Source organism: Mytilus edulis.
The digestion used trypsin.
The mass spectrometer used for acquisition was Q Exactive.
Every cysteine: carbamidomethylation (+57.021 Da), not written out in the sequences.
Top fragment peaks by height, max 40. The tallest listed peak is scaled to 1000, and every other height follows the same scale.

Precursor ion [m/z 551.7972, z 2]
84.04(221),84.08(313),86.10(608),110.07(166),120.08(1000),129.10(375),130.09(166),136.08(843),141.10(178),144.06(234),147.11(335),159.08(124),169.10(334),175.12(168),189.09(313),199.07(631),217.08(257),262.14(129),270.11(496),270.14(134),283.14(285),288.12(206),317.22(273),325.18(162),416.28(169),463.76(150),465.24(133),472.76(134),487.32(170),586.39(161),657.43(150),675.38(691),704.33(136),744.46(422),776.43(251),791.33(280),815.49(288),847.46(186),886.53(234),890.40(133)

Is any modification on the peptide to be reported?
No, nothing to report.

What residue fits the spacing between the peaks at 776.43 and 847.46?
Gap of 71.03 observed, consistent with residue mass 71.04 for alanine (A).

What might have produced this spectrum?
* TGPATPLNFGK, almost certain, 99%

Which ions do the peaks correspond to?
84.08 (imm. K-17) | 86.10 (imm. L/I) | 120.08 (imm. F) | 129.10 (y1-18) | 130.09 (y1-17) | 147.11 (y1) | 159.08 (b2) | 270.14 (internal PAT) | 325.18 (internal PLN) | 463.76 (y9-18^2) | 465.24 (y4) | 472.76 (y9^2) | 675.38 (y6) | 776.43 (y7) | 847.46 (y8)

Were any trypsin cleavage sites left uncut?
Zero missed sites.

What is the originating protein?
Dynactin subunit 1 (MEDL_2336, A0A8S3PUC1), residues 863 to 873.